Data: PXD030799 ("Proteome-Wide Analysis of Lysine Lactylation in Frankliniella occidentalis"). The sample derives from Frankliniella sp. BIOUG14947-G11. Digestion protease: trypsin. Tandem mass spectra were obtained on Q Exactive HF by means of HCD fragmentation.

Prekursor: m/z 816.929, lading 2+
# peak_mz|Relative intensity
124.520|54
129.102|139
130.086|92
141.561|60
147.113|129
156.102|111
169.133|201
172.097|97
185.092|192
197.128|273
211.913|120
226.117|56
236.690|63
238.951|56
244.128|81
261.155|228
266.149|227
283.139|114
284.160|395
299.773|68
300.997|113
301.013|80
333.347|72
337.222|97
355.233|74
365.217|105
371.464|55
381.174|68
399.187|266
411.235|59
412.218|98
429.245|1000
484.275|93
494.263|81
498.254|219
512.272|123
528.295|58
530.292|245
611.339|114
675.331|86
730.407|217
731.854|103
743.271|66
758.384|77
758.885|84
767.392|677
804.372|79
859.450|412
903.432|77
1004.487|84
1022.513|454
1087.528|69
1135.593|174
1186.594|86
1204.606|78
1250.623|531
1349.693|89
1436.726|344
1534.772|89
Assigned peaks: 129.102 (y1-H2O), 130.086 (y1-NH3), 147.113 (y1), 169.133 (a2), 185.092 (int PS), 197.128 (b2), 244.128 (y2-NH3), 261.155 (y2), 266.149 (b3-H2O), 283.139 (int PAN), 284.160 (b3), 365.217 (b4-H2O), 399.187 (int PSVD), 411.235 (y4-H2O), 412.218 (y4-NH3), 429.245 (y4), 498.254 (b5), 512.272 (int PSVDL), 530.292 (y5), 611.339 (b6), 675.331 (int PSVDLY), 730.407 (y6), 758.384 (y13-H2O(2+)), 758.885 (y13-NH3(2+)), 767.392 (y13(2+)), 859.450 (y7), 1022.513 (y8), 1135.593 (y9), 1186.594 (b10-H2O), 1204.606 (b10), 1250.623 (y10), 1349.693 (y11), 1436.726 (y12)
Ranking:
1. VPSVDLYEK(+72.02)TPANK (prob. 0.90)
Modifications: lactylation on K9
Chemical formula: C73H117N17O25
Theoretical neutral mass: 1631.8407 Da
Backbone bonds with an ion: 12 of 13
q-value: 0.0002
Residues whose order the peaks leave open: P11-A12